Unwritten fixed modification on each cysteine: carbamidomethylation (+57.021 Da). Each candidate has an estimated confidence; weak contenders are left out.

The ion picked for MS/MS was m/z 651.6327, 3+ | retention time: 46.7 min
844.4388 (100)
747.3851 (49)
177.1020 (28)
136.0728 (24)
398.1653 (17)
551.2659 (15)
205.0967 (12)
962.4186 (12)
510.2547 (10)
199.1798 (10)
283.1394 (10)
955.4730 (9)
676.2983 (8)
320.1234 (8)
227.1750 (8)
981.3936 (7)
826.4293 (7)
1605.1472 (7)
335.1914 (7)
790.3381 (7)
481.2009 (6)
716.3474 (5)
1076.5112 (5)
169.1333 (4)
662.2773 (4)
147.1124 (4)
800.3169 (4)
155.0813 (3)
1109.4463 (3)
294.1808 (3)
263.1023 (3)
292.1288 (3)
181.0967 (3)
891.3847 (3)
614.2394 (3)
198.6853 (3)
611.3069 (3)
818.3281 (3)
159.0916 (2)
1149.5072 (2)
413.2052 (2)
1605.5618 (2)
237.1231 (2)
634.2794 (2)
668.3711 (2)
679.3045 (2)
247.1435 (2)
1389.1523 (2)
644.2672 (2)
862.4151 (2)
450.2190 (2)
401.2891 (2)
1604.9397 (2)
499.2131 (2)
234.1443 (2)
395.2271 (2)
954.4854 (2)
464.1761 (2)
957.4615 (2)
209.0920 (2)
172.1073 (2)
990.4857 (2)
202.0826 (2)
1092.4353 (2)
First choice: GFDPGQDTYQPPVTDTSK - 0.99
Molecular formula: C85H125N21O32; Explained intensity: 76%; Bond coverage: 11 of 17; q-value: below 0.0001; Measured neutral mass: 1951.876 Da; Order not shown by the fragments: G1-F2, P4-T8, P12-V13
Peak annotations:
844.4388 (100) = y8
747.3851 (49) = y7
177.1020 (28) = a2
136.0728 (24) = Y immonium
398.1653 (17) = int(DPGQ)
551.2659 (15) = y5
205.0967 (12) = b2
962.4186 (12) = ?
510.2547 (10) = int(PPVTD)
199.1798 (10) = ?
283.1394 (10) = int(PGQ)
955.4730 (9) = y9-NH3
676.2983 (8) = ?
320.1234 (8) = b3
227.1750 (8) = ?
981.3936 (7) = b9
826.4293 (7) = y8-H2O
1605.1472 (7) = ?
335.1914 (7) = y3
790.3381 (7) = a8
481.2009 (6) = ?
716.3474 (5) = ?
1076.5112 (5) = ?
169.1333 (4) = ?
662.2773 (4) = int(PGQDTY)
147.1124 (4) = y1
800.3169 (4) = b8-H2O
155.0813 (3) = int(PG)
1109.4463 (3) = b10
294.1808 (3) = int(PPV)
263.1023 (3) = int(FD)
292.1288 (3) = a3
181.0967 (3) = ?
891.3847 (3) = ?
614.2394 (3) = ?
198.6853 (3) = ?
611.3069 (3) = ?
818.3281 (3) = b8
159.0916 (2) = y3-H2O++
1149.5072 (2) = ?
413.2052 (2) = int(PVTD)
1605.5618 (2) = ?
237.1231 (2) = ?
634.2794 (2) = ?
668.3711 (2) = ?
679.3045 (2) = ?
247.1435 (2) = ?
1389.1523 (2) = ?
644.2672 (2) = ?
862.4151 (2) = ?
450.2190 (2) = y4
401.2891 (2) = ?
1604.9397 (2) = ?
499.2131 (2) = int(PGQDT)
234.1443 (2) = y2
395.2271 (2) = int(PPVT)
954.4854 (2) = y9-H2O
464.1761 (2) = ?
957.4615 (2) = ?
209.0920 (2) = ?
172.1073 (2) = ?
990.4857 (2) = ?
202.0826 (2) = ?
1092.4353 (2) = ?

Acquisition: The sample derives from Schistosoma mansoni. Sample conditions: material: esophageal fragment of adult worm; time: adult, 45 days after mouse infection. The sample was digested using trypsin. The mass spectrometer used for acquisition was Q Exactive HF.